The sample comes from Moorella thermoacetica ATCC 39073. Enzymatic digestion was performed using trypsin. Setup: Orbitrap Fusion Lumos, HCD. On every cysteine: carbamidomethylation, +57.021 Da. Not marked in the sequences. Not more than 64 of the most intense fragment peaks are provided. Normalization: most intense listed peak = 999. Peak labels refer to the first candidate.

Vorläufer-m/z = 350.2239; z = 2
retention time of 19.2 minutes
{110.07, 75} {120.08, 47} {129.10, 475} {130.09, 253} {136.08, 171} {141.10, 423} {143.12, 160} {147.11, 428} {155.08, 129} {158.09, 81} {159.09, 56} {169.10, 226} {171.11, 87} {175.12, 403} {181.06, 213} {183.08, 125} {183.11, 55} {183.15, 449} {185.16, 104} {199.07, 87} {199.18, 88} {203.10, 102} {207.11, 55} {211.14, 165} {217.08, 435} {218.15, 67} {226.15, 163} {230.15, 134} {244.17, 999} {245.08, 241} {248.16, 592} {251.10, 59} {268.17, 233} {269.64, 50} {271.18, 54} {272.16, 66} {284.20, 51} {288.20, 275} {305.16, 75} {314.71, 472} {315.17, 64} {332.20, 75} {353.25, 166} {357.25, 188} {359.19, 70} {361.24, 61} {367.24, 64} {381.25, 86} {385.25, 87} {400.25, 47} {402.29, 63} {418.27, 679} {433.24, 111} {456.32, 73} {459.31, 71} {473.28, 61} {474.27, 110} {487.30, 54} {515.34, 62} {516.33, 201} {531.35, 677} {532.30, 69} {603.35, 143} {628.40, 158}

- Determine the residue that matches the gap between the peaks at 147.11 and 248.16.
  That is a gap of 101.05, so it matches threonine (T) (residue mass 101.05).

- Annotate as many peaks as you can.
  {"129.10": "y1-H2O", "130.09": "y1-NH3", "141.10": "a2", "147.11": "y1", "169.10": "b2", "230.15": "y2-H2O", "248.16": "y2", "268.17": "PLG internal", "272.16": "GIT internal", "284.20": "LGI internal", "314.71": "y6 2+", "361.24": "y3", "381.25": "PLGI internal", "385.25": "LGIT internal", "400.25": "y4-H2O", "418.27": "y4", "531.35": "y5", "628.40": "y6"}

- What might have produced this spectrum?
  APLGITK
Certainty: very strong, 99%
Alternatives: none close